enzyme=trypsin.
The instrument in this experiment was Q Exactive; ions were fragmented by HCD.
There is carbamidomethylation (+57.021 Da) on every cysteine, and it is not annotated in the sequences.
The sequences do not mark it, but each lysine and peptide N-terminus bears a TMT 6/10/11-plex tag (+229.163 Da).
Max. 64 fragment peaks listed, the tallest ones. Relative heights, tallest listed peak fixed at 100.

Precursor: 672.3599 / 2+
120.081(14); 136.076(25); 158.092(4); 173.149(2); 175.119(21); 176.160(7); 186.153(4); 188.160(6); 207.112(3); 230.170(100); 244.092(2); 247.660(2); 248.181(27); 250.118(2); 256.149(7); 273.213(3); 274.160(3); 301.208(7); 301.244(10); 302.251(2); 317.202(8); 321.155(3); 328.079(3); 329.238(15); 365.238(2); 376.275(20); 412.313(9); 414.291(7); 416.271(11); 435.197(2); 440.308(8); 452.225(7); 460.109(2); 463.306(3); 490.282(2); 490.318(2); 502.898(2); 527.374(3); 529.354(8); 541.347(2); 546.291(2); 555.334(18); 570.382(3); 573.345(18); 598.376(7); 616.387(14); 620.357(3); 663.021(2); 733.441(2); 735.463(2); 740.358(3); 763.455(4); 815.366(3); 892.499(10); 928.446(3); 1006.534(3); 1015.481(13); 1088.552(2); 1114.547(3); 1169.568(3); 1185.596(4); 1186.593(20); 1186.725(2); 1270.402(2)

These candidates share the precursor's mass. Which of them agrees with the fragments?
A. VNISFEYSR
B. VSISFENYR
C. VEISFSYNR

Candidate B.

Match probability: 99%
Assignments: y1 at 175.12, y3 at 452.23, y6 at 815.37, y7 at 928.45, y8 at 1015.48, b1 at 329.24, b2 at 416.27, b3 at 529.35, b4 at 616.39, b5 at 763.46, b6 at 892.50, b7 at 1006.53, y1-NH3 at 158.09, y2-NH3 at 321.16, y3-NH3 at 435.20, b4-H2O at 598.38, a1 at 301.24, a5 at 735.46, imm(F) at 120.08, imm(Y) at 136.08, cleaved tag at 230.17